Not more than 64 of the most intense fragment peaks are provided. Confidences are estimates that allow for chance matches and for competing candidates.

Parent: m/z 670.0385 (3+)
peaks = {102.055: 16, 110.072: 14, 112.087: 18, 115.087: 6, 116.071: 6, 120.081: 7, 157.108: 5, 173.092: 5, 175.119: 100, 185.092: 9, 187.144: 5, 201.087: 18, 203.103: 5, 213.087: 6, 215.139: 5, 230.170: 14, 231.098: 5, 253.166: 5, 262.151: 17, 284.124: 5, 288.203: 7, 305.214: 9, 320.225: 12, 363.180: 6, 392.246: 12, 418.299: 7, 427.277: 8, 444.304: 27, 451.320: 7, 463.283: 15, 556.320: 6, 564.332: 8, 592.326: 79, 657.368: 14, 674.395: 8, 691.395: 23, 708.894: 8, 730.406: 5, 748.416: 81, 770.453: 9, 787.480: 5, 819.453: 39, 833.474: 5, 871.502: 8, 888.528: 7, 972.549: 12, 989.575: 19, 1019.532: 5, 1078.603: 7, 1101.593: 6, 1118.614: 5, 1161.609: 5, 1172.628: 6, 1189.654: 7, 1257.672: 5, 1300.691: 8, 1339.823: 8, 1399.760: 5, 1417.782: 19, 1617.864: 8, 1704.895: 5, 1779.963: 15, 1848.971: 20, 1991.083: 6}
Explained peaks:
immonium E 102.055
immonium R-17 112.087
y1-18 157.108
int AE-28 173.092
y1 175.119
int TT-18 185.092
int TL-28 187.144
int AE 201.087
int TT 203.103
int ET-18 213.087
int TL 215.139
int ET 231.098
cleaved tag 305.214
b1 392.246
y3-17 427.277
y3 444.304
b2 463.283
y4-17 556.320
a3 564.332
b3 592.326
y5-17 657.368
y5 674.395
b4 691.395
y13^2+ 708.894
b5-18 730.406
b5 748.416
y6-17 770.453
y6 787.480
b6 819.453
y7-17 871.502
y7 888.528
y8-17 972.549
y8 989.575
b8 1019.532
y9-17 1101.593
y9 1118.614
y10-17 1172.628
y10 1189.654
y12-17 1300.691
y13-17 1399.760
Proposed peptide: [+304.2071]-SAEVGAAETTLTELRR, 0.99
Mods: a TMTpro tag on the N-terminus
Calculated mass: 2007.0921 Da
Explained intensity: 75%
Bonds covered: 13 of 15
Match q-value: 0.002
Organism: Homo sapiens
Neutral mass: 2007.094 Da
Cleavage: one end was not made by the enzyme
Residues the ladder does not order: T12-E13, L14-R15

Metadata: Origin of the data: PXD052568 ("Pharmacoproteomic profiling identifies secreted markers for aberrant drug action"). Biological source: Homo sapiens. The study profiled the effects of 46 drugs and 8 tool compounds with different levels of liver-injury concern on the secretome of HepaRG hepatocyte-like cells, using TMT-based proteomics. Intracellular thermal proteome profiling was used to link dysregulated mechanisms to extracellular markers. Sample conditions: strain: HepaRG. The protease here was trypsin.